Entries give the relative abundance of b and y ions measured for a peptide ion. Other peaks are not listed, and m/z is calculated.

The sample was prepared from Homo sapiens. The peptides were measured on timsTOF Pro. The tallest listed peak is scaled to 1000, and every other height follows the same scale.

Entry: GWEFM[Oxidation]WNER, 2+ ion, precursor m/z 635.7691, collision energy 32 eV
BEGIN PEAKS
244.108 | 708 = b2
304.162 | 796 = y2
373.151 | 301 = b3
418.204 | 903 = y3
520.219 | 767 = b4
604.284 | 815 = y4
667.254 | 534 = b5
751.319 | 728 = y5
853.334 | 301 = b6
898.388 | 1000 = y6
1027.430 | 767 = y7
END PEAKS

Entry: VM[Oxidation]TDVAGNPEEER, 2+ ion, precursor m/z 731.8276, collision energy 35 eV
BEGIN PEAKS
247.111 | 891 = b2
304.162 | 1000 = y2
348.159 | 109 = b3
433.204 | 436 = y3
463.186 | 713 = b4
562.247 | 544 = y4
562.254 | 842 = b5
633.291 | 495 = b6
659.299 | 990 = y5
690.313 | 505 = b7
773.342 | 297 = y6
804.356 | 515 = b8
830.364 | 653 = y7
901.401 | 723 = y8
901.408 | 366 = b9
1000.469 | 228 = y9
1030.451 | 505 = b10
1115.496 | 782 = y10
1216.544 | 555 = y11
END PEAKS

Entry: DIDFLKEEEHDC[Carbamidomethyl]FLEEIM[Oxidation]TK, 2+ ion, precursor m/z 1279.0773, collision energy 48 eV
BEGIN PEAKS
344.145 | 718 = b3
395.196 | 634 = y3
508.280 | 578 = y4
604.298 | 563 = b5
637.323 | 1000 = y5
732.393 | 296 = b6
766.365 | 676 = y6
990.478 | 352 = b8
END PEAKS

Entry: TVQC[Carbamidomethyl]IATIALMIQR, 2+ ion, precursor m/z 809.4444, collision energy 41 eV
BEGIN PEAKS
303.178 | 398 = y2
329.182 | 555 = b3
416.262 | 930 = y3
489.213 | 180 = b4
547.302 | 727 = y4
602.297 | 422 = b5
660.386 | 672 = y5
673.334 | 406 = b6
731.423 | 992 = y6
774.381 | 383 = b7
844.507 | 469 = y7
945.555 | 594 = y8
958.503 | 344 = b9
1016.592 | 1000 = y9
1071.587 | 188 = b10
1129.676 | 352 = y10
1289.707 | 430 = y11
1417.765 | 172 = y12
END PEAKS

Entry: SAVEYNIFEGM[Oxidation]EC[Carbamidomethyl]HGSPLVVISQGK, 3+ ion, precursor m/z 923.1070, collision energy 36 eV
BEGIN PEAKS
258.145 | 1000 = b3
387.187 | 759 = b4
419.225 | 625 = y4
470.795 | 491 = y9²⁺
550.251 | 322 = b5
664.294 | 223 = b6
777.378 | 393 = b7
857.916 | 393 = y16²⁺
922.438 | 777 = y17²⁺
924.446 | 473 = b8
995.972 | 750 = y18²⁺
1052.514 | 768 = y19²⁺
1053.489 | 393 = b9
1068.972 | 491 = b19²⁺
1109.535 | 482 = y20²⁺
1110.510 | 464 = b10
1191.067 | 366 = y21²⁺
1255.588 | 420 = y22²⁺
END PEAKS

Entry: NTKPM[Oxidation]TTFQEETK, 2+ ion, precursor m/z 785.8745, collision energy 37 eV
BEGIN PEAKS
248.160 | 806 = y2
377.203 | 1000 = y3
441.246 | 582 = b4
506.246 | 776 = y4
588.281 | 597 = b5
634.304 | 955 = y5
689.329 | 880 = b6
781.373 | 880 = y6
790.376 | 418 = b7
882.420 | 612 = y7
937.445 | 761 = b8
983.468 | 403 = y8
1065.503 | 433 = b9
1130.503 | 537 = y9
1227.556 | 433 = y10
1323.589 | 806 = b11
END PEAKS

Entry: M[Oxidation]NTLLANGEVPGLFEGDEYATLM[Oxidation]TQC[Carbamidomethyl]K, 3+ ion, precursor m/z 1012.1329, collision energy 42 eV
BEGIN PEAKS
262.086 | 562 = b2
307.143 | 461 = y2
342.146 | 516 = y5²⁺
363.133 | 562 = b3
435.202 | 445 = y3
476.217 | 227 = b4
484.731 | 961 = y8²⁺
536.250 | 1000 = y4
566.262 | 414 = y9²⁺
589.301 | 562 = b5
630.784 | 406 = y10²⁺
660.339 | 172 = b6
683.285 | 898 = y5
688.297 | 773 = y11²⁺
774.381 | 461 = b7
796.369 | 359 = y6
831.403 | 414 = b8
854.863 | 508 = y14²⁺
897.417 | 375 = y7
960.445 | 547 = b9
968.454 | 453 = y8
988.442 | 602 = y17²⁺
1037.977 | 359 = y18²⁺
1059.514 | 508 = b10
1131.517 | 703 = y9
1188.030 | 305 = y21²⁺
1223.549 | 406 = y22²⁺
1260.560 | 219 = y10
1280.091 | 492 = y23²⁺
1326.672 | 273 = b13
1375.587 | 344 = y11
1432.608 | 203 = y12
END PEAKS

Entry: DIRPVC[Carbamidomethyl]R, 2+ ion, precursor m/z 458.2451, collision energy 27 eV
BEGIN PEAKS
229.118 | 105 = b2
335.150 | 137 = y2
385.219 | 297 = b3
434.218 | 256 = y3
482.272 | 66 = b4
531.271 | 1000 = y4
581.341 | 300 = b5
687.372 | 126 = y5
741.371 | 108 = b6
END PEAKS

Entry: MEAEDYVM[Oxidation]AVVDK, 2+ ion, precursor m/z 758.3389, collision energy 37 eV
BEGIN PEAKS
261.090 | 1000 = b2
262.140 | 280 = y2
332.127 | 632 = b3
361.208 | 291 = y3
461.170 | 209 = b4
531.314 | 698 = y5
576.197 | 264 = b5
678.349 | 445 = y6
739.260 | 253 = b6
777.417 | 121 = y7
838.329 | 181 = b7
940.481 | 148 = y8
1055.508 | 236 = y9
1155.470 | 165 = b10
1184.550 | 137 = y10
1255.588 | 121 = y11
END PEAKS

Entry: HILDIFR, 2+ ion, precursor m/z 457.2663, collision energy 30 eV
BEGIN PEAKS
251.150 | 143 = b2
322.187 | 71 = y2
364.234 | 129 = b3
435.271 | 452 = y3
479.261 | 163 = b4
550.298 | 354 = y4
592.345 | 42 = b5
663.382 | 1000 = y5
739.414 | 78 = b6
776.466 | 633 = y6
END PEAKS

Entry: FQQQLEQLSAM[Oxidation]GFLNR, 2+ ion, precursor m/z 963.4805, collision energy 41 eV
BEGIN PEAKS
289.162 | 864 = y2
404.193 | 432 = b3
532.251 | 330 = b4
549.314 | 386 = y4
606.336 | 523 = y5
645.336 | 659 = b5
824.408 | 625 = y7
902.437 | 250 = b7
911.440 | 943 = y8
1015.521 | 841 = b8
1024.524 | 1000 = y9
1152.583 | 500 = y10
1281.626 | 125 = y11
1320.625 | 398 = b11
1394.710 | 455 = y12
END PEAKS

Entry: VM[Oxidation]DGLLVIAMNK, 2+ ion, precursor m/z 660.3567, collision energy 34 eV
BEGIN PEAKS
247.111 | 653 = b2
261.156 | 1000 = y2
392.196 | 733 = y3
419.159 | 653 = b4
463.233 | 475 = y4
532.244 | 743 = b5
576.317 | 228 = y5
645.328 | 406 = b6
675.386 | 960 = y6
744.396 | 307 = b7
788.470 | 109 = y7
857.480 | 644 = b8
901.554 | 505 = y8
928.517 | 208 = b9
958.575 | 218 = y9
1073.602 | 495 = y10
END PEAKS